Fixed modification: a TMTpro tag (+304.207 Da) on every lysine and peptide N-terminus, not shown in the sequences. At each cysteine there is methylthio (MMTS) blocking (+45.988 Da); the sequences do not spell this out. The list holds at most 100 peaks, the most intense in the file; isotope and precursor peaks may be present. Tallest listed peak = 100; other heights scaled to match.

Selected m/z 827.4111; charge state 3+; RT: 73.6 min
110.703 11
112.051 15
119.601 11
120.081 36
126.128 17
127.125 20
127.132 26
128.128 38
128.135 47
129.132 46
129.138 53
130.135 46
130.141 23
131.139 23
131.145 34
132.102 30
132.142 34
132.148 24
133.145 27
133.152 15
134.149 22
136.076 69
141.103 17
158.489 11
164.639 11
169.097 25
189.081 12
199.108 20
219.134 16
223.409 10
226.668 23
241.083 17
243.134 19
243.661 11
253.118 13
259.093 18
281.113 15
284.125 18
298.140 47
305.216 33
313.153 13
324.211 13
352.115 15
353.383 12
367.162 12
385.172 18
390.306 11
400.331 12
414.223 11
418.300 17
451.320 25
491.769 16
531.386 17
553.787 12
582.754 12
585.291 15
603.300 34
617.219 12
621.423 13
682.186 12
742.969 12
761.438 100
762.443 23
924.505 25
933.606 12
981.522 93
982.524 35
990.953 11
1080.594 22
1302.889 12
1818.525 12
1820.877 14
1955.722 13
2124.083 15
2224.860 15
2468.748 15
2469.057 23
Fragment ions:
- y2 +SL, 219.134
- y6, 603.300
- b1 +L, 418.300
- b2 +I, 531.386
- b4 +DD, 761.438
- b5 +Y, 924.505
- b6 +G, 981.522
- b7 +V, 1080.594
- y6-H2O, 585.291
- a1, 390.306
- internal PEG, 284.125
- internal EPA, 298.140
- internal PEGT, 385.172
- imm Y, 136.076
- tag ion, 305.216
- tag reporter, 126.128
- tag reporter, 127.125
- tag reporter, 127.132
- tag reporter, 128.128
- tag reporter, 128.135
- tag reporter, 129.132
- tag reporter, 129.138
- tag reporter, 130.135
- tag reporter, 130.141
- tag reporter, 131.139
- tag reporter, 131.145
- tag reporter, 132.142
- tag reporter, 132.148
- tag reporter, 133.145
- tag reporter, 133.152
- tag reporter, 134.149
- b4 13C, 762.443
- b6 13C, 982.524
Proposed peptides:
* LIDDYGVEEEPAELPEGTSL [90%]
Mods: only the fixed ones; Chemical formula: C103[13C]7H171N21[15N]2O41; Calculated mass: 2479.2178 Da; Mass error: -2.6 ppm; Protein match: Transcriptional activator protein Pur-alpha (PURA, Q00577); Location: 205-224; Species: Homo sapiens; Measured neutral mass: 2479.211 Da

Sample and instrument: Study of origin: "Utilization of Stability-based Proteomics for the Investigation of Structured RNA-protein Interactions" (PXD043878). Source organism: Homo sapiens. The sample: strain: LNCaP; material: nuclear lysate. Protein digestion was performed with trypsin. Instrument used: Orbitrap Exploris 480. Fragmentation used: HCD.